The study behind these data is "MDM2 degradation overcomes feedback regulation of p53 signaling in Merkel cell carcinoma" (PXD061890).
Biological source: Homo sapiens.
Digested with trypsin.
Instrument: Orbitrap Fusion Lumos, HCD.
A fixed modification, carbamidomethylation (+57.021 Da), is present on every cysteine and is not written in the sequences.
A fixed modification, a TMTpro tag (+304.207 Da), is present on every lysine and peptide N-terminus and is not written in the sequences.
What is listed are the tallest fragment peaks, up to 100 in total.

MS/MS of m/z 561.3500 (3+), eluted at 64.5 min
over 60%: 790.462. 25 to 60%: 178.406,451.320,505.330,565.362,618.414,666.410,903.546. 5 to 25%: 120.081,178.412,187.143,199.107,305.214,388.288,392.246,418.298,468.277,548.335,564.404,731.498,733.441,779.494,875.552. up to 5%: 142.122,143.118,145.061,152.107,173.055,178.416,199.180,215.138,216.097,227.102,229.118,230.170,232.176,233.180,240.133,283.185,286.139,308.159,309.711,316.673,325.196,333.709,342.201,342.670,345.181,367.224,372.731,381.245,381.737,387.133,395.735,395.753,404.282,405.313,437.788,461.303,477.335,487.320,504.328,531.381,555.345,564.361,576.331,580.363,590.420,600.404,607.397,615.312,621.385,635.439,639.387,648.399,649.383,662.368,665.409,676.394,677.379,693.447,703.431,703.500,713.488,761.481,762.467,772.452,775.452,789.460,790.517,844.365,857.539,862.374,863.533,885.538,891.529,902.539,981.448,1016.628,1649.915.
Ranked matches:
1. SLIDGILTNK: 0.99
Theoretical neutral mass: 1681.0271 Da; Precursor mass error: +0.6 ppm; Intensity explained: 69%; Taxon: Homo sapiens; Neutral mass: 1681.028 Da; Stretches of unproven order: none
Peak annotations:
* 451.320 = y_1
* 565.362 = y_2
* 283.185 = y_2^2
* 666.410 = y_3
* 333.709 = y_3^2
* 779.494 = y_4
* 392.246 = b_1
* 505.330 = b_2
* 618.414 = b_3
* 733.441 = b_4
* 790.462 = b_5
* 903.546 = b_6
* 1016.628 = b_7
* 548.335 = y_2-17
* 648.399 = y_3-18
* 649.383 = y_3-17
* 325.196 = y_3-17^2
* 761.481 = y_4-18
* 762.467 = y_4-17
* 381.245 = y_4-18^2
* 381.737 = y_4-17^2
* 875.552 = y_5-17
* 437.788 = y_5-18^2
* 487.320 = b_2-18
* 600.404 = b_3-18
* 772.452 = b_5-18
* 885.538 = b_6-18
* 477.335 = a_2
* 590.420 = a_3
* 555.345 = precursor-18^3
* 145.061 = int DG-28
* 173.055 = int DG
* 187.143 = int LT-28
* 215.138 = int LT
* 216.097 = int TN
* 229.118 = int ID
* 286.139 = int IDG
* 342.201 = int LID
* 305.214 = cleaved tag